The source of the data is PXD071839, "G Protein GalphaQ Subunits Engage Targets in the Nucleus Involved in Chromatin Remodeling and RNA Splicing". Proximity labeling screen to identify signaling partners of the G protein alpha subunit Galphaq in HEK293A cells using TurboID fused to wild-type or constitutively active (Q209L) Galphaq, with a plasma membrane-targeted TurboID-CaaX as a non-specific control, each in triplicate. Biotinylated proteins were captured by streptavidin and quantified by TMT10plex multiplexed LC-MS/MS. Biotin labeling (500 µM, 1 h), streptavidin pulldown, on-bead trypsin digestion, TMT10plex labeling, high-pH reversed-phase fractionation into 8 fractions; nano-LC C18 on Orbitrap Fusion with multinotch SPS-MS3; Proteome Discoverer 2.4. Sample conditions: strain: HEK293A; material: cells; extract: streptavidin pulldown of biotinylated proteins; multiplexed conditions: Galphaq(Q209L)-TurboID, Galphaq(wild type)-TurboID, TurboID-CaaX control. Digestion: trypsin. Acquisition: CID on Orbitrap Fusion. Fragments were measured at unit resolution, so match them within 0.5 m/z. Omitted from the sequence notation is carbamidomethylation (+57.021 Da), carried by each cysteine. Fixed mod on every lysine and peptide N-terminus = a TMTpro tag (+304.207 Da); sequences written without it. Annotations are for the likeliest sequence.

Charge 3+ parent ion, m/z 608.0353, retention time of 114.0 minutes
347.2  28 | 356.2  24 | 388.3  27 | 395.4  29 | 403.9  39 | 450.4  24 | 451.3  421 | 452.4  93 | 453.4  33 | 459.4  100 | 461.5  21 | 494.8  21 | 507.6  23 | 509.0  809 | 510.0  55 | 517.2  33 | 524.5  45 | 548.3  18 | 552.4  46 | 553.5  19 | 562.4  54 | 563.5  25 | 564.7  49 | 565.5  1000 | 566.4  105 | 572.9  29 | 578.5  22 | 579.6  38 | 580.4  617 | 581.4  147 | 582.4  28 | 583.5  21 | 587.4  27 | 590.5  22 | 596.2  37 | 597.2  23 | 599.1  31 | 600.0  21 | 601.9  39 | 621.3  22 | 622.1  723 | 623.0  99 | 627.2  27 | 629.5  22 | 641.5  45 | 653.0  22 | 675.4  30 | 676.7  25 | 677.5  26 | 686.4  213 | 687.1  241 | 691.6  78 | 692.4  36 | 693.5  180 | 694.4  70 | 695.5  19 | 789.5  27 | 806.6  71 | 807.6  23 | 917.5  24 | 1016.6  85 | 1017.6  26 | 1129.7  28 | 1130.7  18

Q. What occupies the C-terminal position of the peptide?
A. Lysine [K].

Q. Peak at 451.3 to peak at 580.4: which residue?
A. The difference is 129.1, which corresponds to glutamate (E), residue mass 129.0.

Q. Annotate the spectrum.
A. 451.3 = y1 | 452.4 = y1 iso1 | 459.4 = b5(2+) | 509.0 = b6(2+) | 565.5 = b7(2+) | 580.4 = y2 | 581.4 = y2 iso1 | 622.1 = b8(2+) | 686.4 = b9(2+) | 693.5 = y3 | 694.4 = y3 iso1 | 806.6 = y4 | 807.6 = y4 iso1 | 917.5 = b5 | 1016.6 = b6 | 1017.6 = b6 iso1 | 1129.7 = b7 | 1130.7 = b7 iso1

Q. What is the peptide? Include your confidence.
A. QEQVQVLIEK, 99%